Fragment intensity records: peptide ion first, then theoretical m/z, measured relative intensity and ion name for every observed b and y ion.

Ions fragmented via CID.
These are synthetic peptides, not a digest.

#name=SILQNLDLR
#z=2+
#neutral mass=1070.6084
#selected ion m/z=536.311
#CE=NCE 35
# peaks
1) 175.119/40 = y1
2) 201.123/190 = b2
3) 288.203/260 = y2
4) 314.207/130 = b3
5) 315.682/10 = y5^2
6) 379.711/30 = y6^2
7) 403.230/220 = y3
8) 436.253/999 = y7^2
9) 442.266/70 = b4
10) 492.795/20 = y8^2
11) 516.314/100 = y4
12) 556.309/30 = b5
13) 630.357/420 = y5
14) 669.393/70 = b6
15) 758.416/410 = y6
16) 784.420/140 = b7
17) 871.500/549 = y7
18) 897.504/40 = b8

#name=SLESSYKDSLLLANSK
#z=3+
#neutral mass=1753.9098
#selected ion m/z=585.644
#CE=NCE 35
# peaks
1) 201.123/90 = b2
2) 234.145/22 = y2
3) 266.658/11 = y5^2
4) 323.200/180 = y6^2
5) 330.166/45 = b3
6) 348.188/157 = y3
7) 379.742/45 = y7^2
8) 417.198/22 = b4
9) 419.225/763 = y4
10) 423.258/22 = y8^2
11) 455.711/45 = b8^2
12) 480.772/45 = y9^2
13) 499.227/56 = b9^2
14) 504.230/45 = b5
15) 532.309/999 = y5
16) 544.819/56 = y10^2
17) 555.769/539 = b10^2
18) 612.311/719 = b11^2
19) 626.351/90 = y11^2
20) 645.393/685 = y6
21) 667.293/45 = b6
22) 668.853/707 = b12^2
23) 669.867/247 = y12^2
24) 704.372/258 = b13^2
25) 713.383/303 = y13^2
26) 758.477/67 = y7
27) 761.393/45 = b14^2
28) 777.904/887 = y14^2
29) 795.388/56 = b7
30) 804.909/67 = b15^2
31) 845.509/22 = y8
32) 910.415/11 = b8
33) 960.536/22 = y9
34) 997.447/45 = b9
35) 1110.531/191 = b10
36) 1223.615/56 = b11

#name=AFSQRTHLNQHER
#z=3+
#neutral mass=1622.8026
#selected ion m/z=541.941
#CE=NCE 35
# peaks
1) 175.119/40 = y1
2) 219.113/40 = b2
3) 304.162/30 = y2
4) 306.145/20 = b3
5) 342.165/30 = y5^2
6) 398.707/100 = y6^2
7) 414.709/90 = b7^2
8) 441.220/150 = y3
9) 467.236/30 = y7^2
10) 471.251/120 = b8^2
11) 528.273/110 = b9^2
12) 569.279/70 = y4
13) 590.305/10 = b5
14) 592.302/40 = b10^2
15) 595.810/50 = y9^2
16) 659.840/90 = y10^2
17) 660.831/60 = b11^2
18) 683.322/250 = y5
19) 691.352/30 = b6
20) 703.356/999 = y11^2
21) 725.353/170 = b12^2
22) 776.890/50 = y12^2
23) 796.406/70 = y6
24) 828.411/100 = b7

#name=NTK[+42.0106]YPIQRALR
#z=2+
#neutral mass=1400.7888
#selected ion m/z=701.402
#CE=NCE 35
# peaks
1) 216.098/20 = b2
2) 288.203/70 = y2
3) 322.204/20 = y5^2
4) 359.240/150 = y3
5) 378.746/10 = y6^2
6) 386.203/719 = b3
7) 427.272/210 = y7^2
8) 508.804/200 = y8^2
9) 515.341/80 = y4
10) 522.285/30 = b8^2
11) 549.267/240 = b4
12) 557.804/60 = b9^2
13) 593.856/270 = y9^2
14) 614.346/40 = b10^2
15) 643.400/100 = y5
16) 644.380/260 = y10^2
17) 646.320/30 = b5
18) 756.484/40 = y6
19) 759.404/30 = b6
20) 853.537/519 = y7
21) 887.462/30 = b7
22) 1016.600/190 = y8
23) 1043.563/190 = b8
24) 1114.600/130 = b9
25) 1186.705/50 = y9
26) 1227.684/999 = b10

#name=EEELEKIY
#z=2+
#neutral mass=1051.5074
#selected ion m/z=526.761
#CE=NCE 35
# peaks
1) 182.081/779 = y1
2) 259.092/49 = b2
3) 295.165/158 = y2
4) 333.197/12 = y5^2
5) 379.682/24 = b6^2
6) 388.135/61 = b3
7) 397.718/24 = y6^2
8) 423.260/999 = y3
9) 436.224/195 = b7^2
10) 501.219/37 = b4
11) 552.303/402 = y4
12) 630.262/73 = b5
13) 665.387/183 = y5
14) 758.357/110 = b6
15) 794.429/146 = y6
16) 871.441/597 = b7

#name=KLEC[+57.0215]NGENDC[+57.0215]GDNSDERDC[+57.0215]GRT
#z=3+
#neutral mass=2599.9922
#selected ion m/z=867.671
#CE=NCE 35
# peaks
1) 247.113/30 = y4^2
2) 351.666/30 = b6^2
3) 371.229/50 = b3
4) 382.677/100 = y6^2
5) 416.187/20 = b7^2
6) 447.198/539 = y7^2
7) 493.219/390 = y4
8) 504.712/50 = y8^2
9) 531.260/20 = b4
10) 548.228/30 = y9^2
11) 605.249/609 = y10^2
12) 608.246/30 = y5
13) 610.737/30 = b10^2
14) 639.248/50 = b11^2
15) 645.302/60 = b5
16) 691.273/110 = y12^2
17) 771.289/999 = y13^2
18) 828.802/110 = y14^2
19) 831.367/290 = b7
20) 885.824/170 = y15^2
21) 893.389/150 = y7
22) 919.334/110 = b16^2
23) 945.409/30 = b8
24) 950.345/10 = y16^2
25) 978.856/360 = y17^2
26) 1008.416/10 = y8
27) 1035.877/70 = y18^2
28) 1054.898/240 = b18^2
29) 1060.436/400 = b9
30) 1095.448/20 = y9
31) 1115.893/390 = y19^2
32) 1134.913/40 = b19^2
33) 1163.424/40 = b20^2
34) 1180.414/260 = y20^2
35) 1209.491/70 = y10
36) 1220.467/20 = b10
37) 1236.956/360 = y21^2
38) 1241.474/40 = b21^2
39) 1392.516/220 = b12
40) 1541.570/60 = y13
41) 1708.617/90 = b15
42) 1837.660/30 = b16